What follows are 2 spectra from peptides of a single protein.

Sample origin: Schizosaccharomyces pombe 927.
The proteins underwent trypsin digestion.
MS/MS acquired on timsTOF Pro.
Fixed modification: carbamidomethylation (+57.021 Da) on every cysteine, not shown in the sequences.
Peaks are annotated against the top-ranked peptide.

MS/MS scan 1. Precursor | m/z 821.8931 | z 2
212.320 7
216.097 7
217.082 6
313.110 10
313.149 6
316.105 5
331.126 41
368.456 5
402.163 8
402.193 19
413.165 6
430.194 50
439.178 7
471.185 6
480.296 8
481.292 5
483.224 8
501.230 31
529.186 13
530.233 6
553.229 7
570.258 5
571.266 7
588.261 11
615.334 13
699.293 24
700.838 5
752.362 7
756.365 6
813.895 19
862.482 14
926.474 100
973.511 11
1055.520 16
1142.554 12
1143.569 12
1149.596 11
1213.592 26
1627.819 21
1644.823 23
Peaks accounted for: 615.334 = y5+, 926.474 = y8+ +PDV, 1055.520 = y9+ +E, 1142.554 = y10+ +S, 1213.592 = y11+ +A, 216.097 = b2+ +NT, 331.126 = b3+ +D, 430.194 = b4+ +V, 501.230 = b5+ +A, 588.261 = b6+ +S, 480.296 = y4-CH4SO+, 862.482 = y8-CH4SO+, 1149.596 = y11-CH4SO+, 756.365 = y14-NH3++, 313.110 = b3-H2O+, 413.165 = b4-NH3+, 483.224 = b5-H2O+, 570.258 = b6-H2O+, 699.293 = b7-H2O+, 217.082 = int(TD)
Hits:
#1 NTDVASEPDVAM[Oxidation]LHK - 99%

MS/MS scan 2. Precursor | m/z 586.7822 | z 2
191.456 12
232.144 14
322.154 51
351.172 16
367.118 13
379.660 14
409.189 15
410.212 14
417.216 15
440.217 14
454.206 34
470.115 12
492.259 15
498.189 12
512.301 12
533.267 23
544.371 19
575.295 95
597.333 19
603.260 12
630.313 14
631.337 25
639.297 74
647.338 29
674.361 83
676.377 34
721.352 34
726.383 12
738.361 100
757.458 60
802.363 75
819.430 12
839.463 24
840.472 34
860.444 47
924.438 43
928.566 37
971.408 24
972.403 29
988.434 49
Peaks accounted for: 232.144 = y2+ +GR, 492.259 = y4+ +M[Oxidation]L, 639.297 = y5+ +M[Oxidation], 802.363 = y6+ +Y, 988.434 = y7+ +W, 575.295 = y5-CH4SO+, 738.361 = y6-CH4SO+, 924.438 = y7-CH4SO+, 971.408 = y7-NH3+
Hits:
#1 ALWYM[Oxidation]M[Oxidation]LGR - 99%

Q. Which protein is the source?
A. Putative holocytochrome-c synthase (SPBC26H8.12, O74794).

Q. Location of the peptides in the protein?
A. NTDVASEPDVAMLHK (55-69), ALWYMMLGR (292-300).

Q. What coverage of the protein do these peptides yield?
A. 24 of 377 residues; coverage 6%.